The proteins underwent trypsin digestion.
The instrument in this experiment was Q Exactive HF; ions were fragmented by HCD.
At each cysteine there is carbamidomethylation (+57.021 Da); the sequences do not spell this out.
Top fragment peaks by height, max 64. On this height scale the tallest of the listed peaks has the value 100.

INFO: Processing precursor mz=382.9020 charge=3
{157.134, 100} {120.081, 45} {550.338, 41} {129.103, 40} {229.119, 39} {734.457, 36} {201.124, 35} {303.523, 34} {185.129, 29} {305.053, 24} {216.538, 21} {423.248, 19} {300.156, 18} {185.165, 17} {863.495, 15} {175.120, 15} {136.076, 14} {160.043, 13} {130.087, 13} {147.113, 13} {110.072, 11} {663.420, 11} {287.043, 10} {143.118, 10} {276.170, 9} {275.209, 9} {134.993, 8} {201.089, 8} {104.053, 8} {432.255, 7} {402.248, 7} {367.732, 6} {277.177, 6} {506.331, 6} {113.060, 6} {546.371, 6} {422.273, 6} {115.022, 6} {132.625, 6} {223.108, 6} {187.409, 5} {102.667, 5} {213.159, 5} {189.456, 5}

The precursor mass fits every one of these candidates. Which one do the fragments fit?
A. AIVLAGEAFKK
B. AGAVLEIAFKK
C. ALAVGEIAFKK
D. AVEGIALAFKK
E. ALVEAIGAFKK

Answer E: ALVEAIGAFKK.

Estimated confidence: firm, 99%
What each peak is:
120.081  Imm-F
129.103  y1-H2O
130.087  y1-NH3
147.113  y1
157.134  a2
185.129  b2
185.165  int(LV-CO)
201.089  int(EA)
201.124  int(VE-CO)
213.159  int(LV)
229.119  int(VE)
275.209  y2
276.170  int(FK)
300.156  int(VEA)
367.732  y7²⁺
422.273  y3
423.248  y8-H2O²⁺
432.255  y8²⁺
550.338  y5
663.420  y6
734.457  y7
863.495  y8